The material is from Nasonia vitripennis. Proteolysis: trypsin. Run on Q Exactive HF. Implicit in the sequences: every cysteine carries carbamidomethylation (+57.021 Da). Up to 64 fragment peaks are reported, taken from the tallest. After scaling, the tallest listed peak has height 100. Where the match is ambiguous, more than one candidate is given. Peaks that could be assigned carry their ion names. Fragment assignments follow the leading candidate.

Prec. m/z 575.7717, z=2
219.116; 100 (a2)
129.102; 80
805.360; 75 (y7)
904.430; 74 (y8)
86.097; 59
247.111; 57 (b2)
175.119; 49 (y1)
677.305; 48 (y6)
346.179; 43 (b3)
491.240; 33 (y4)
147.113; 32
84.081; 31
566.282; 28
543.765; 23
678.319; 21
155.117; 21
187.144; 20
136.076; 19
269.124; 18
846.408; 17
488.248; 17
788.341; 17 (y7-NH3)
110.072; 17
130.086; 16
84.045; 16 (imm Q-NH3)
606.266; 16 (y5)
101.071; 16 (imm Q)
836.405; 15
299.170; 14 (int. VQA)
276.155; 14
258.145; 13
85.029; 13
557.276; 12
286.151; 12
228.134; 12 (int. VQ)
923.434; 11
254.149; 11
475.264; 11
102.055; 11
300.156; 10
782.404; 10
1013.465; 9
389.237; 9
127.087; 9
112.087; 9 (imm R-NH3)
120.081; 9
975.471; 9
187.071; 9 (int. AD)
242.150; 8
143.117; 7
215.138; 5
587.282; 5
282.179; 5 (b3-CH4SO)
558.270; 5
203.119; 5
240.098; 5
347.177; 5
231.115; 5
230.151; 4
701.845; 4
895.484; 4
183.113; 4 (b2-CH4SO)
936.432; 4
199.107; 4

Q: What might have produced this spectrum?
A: M(+15.99)VVQADGQMR [99%]

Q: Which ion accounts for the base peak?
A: It is a2 at m/z 219.116: the first 2 residues (MV), charge 1+, minus CO.

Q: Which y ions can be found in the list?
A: y1, y4, y5, y6, y7 and y8.

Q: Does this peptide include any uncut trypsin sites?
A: The peptide contains none.